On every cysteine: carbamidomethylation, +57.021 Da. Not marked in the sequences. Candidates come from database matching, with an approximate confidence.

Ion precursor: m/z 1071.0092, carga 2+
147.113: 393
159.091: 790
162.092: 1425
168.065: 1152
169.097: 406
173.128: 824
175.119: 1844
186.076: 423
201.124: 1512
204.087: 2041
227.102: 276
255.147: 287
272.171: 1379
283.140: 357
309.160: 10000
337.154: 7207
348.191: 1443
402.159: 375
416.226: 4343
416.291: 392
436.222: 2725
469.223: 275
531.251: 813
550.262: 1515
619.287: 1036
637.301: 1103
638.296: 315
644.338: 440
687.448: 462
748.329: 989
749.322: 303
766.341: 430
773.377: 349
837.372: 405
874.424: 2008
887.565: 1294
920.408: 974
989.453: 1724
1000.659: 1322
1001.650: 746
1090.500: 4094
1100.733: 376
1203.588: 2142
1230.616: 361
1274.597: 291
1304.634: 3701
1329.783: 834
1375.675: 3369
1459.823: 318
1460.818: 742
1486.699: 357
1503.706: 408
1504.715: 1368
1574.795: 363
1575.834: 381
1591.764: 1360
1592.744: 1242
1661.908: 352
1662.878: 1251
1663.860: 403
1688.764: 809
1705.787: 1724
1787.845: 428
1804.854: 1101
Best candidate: [Delta:H(2)C(2)]-FYVNSEATLTDTELDGSPR
Estimated confidence: very likely, 85%
Next best: other (long shot, 15%)
Mods: an acetaldehyde adduct on the N-terminus
Precursor error: +3.6 ppm
Intensity explained: 74%
Bond coverage: 16 of 18
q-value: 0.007
Protein match: Vitellogenin domain-containing protein (DPMN_192633, A0A9D4BFA6)
Protein positions: 1505-1523
Species: Dreissena polymorpha
Residues the ladder does not order: F1-Y2, G16-S17
Interpreted peaks:
309.16 a2
337.15 b2
416.23 y4
1090.50 y10
1304.63 y12
1375.68 y13
436.22 b3
1203.59 y11
874.42 y8
175.12 y1
989.45 y9
1705.79 y16
550.26 b4
272.17 y2
1504.72 y14
1591.76 y15
1592.74 b14-H2O
637.30 b5
1804.85 y17
619.29 b5-H2O
748.33 b6-H2O
920.41 b8-H2O
531.25 y5
1688.76 y16-NH3
644.34 y6
766.34 b6
1787.85 y17-NH3
837.37 b7
402.16 internal NSEA
1486.70 y14-H2O
773.38 y7
749.32 b6-NH3
255.15 y2-NH3

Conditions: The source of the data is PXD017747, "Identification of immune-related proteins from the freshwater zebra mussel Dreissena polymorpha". Organism: Dreissena polymorpha. The digest was prepared with trypsin. The spectra were recorded on Q Exactive HF.